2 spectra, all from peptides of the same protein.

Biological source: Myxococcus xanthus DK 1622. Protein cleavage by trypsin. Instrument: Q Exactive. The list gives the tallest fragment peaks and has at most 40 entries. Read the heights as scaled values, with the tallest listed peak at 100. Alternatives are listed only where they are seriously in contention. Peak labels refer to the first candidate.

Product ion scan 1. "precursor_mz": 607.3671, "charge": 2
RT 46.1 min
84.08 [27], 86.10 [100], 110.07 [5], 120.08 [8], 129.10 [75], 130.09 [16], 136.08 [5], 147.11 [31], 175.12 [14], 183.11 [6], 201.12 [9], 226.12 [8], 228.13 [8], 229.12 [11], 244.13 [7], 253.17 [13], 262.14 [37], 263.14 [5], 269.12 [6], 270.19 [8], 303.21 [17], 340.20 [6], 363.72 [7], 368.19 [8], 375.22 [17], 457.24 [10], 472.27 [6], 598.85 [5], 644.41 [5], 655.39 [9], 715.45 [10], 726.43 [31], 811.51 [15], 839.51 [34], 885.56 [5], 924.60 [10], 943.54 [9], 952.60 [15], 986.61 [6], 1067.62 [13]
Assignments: {"147.11": "y(1)", "262.14": "y(2)", "375.22": "y(3)", "270.19": "b(2)", "655.39": "b(6)", "726.43": "b(7)", "363.72": "b(7)^2", "839.51": "b(8)", "952.60": "b(9)", "1067.62": "b(10)", "129.10": "y(1)-H2O", "130.09": "y(1)-NH3", "244.13": "y(2)-H2O", "253.17": "b(2)-NH3", "263.14": "b(5)-NH3^2", "811.51": "a(8)", "924.60": "a(9)", "598.85": "precursor-NH3^2", "201.12": "internal ID-CO", "228.13": "internal LN", "229.12": "internal ID", "84.08": "K-NH3 immonium", "86.10": "L/I immonium"}
Peptide candidates:
- RLNTGLAIIDK, 99%

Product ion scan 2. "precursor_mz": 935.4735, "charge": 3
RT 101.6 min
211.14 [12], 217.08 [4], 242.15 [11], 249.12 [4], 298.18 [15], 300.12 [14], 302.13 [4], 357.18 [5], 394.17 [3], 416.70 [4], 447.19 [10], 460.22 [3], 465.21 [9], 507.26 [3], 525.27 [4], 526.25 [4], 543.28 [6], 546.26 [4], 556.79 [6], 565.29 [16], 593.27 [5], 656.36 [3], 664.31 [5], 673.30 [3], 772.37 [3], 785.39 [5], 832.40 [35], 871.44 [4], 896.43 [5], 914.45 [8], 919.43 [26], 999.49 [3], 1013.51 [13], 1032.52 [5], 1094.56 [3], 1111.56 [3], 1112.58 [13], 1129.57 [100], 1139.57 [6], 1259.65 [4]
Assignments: {"394.17": "y(3)", "465.21": "y(4)", "593.27": "y(5)", "664.31": "y(6)", "832.40": "y(8)", "416.70": "y(8)^2", "919.43": "y(9)", "460.22": "y(9)^2", "1032.52": "y(10)", "1129.57": "y(11)", "565.29": "y(11)^2", "242.15": "b(2)", "357.18": "b(3)", "543.28": "b(5)", "656.36": "b(6)", "785.39": "b(7)", "914.45": "b(8)", "1013.51": "b(9)", "1112.58": "b(10)", "1259.65": "b(11)", "1111.56": "y(11)-H2O", "525.27": "b(5)-H2O", "526.25": "b(5)-NH3", "896.43": "b(8)-H2O", "1094.56": "b(10)-H2O", "211.14": "internal PL", "217.08": "internal TD", "249.12": "internal FT", "298.18": "internal TVP", "302.13": "internal DSV"}
Peptide candidates:
- IQDSVLEEVVFTDTVPLSPAAQAC(cam)SK, 99%

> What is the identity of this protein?
Ribose-phosphate pyrophosphokinase (prs, Q1D294).

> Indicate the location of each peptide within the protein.
RLNTGLAIIDK (186-196), IQDSVLEEVVFTDTVPLSPAAQACSK (263-288).

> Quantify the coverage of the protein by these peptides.
Sequence coverage is 12% (37 of 316 residues).